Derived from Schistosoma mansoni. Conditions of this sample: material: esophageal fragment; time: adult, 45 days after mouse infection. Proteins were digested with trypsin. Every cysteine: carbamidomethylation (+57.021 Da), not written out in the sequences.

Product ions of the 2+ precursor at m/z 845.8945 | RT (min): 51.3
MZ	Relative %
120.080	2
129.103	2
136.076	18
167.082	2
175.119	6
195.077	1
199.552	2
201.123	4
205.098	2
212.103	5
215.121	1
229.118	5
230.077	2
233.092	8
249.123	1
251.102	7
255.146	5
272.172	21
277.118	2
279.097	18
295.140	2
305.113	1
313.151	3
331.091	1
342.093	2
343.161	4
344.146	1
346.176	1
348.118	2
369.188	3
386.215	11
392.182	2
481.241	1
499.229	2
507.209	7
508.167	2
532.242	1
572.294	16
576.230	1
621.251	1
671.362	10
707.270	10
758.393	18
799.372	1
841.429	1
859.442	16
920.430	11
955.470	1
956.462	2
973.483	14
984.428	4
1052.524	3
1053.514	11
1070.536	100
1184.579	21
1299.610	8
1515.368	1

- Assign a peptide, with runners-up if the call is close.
  * YDLDNPNTSVWNPR 99%

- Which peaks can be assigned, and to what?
  175.119 [y(1)], 272.172 [y(2)], 386.215 [y(3)], 572.294 [y(4)], 671.362 [y(5)], 758.393 [y(6)], 859.442 [y(7)], 973.483 [y(8)], 1070.536 [y(9)], 1184.579 [y(10)], 1299.610 [y(11)], 279.097 [b(2)], 392.182 [b(3)], 507.209 [b(4)], 621.251 [b(5)], 255.146 [y(2)-NH3], 369.188 [y(3)-NH3], 841.429 [y(7)-H2O], 955.470 [y(8)-H2O], 956.462 [y(8)-NH3], 1052.524 [y(9)-H2O], 1053.514 [y(9)-NH3], 251.102 [a(2)], 201.123 [internal-DL-CO], 212.103 [internal-NP], 229.118 [internal-DL], 230.077 [internal-DN], 295.140 [internal-PNT-H2O], 313.151 [internal-PNT], 343.161 [internal-LDN], 344.146 [internal-DLD], 136.076 [Y immonium]

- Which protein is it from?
  Putative sperm nuclear basic protein PL-I isoform PLIb (A0A3Q0KTJ0), residues 291 to 304.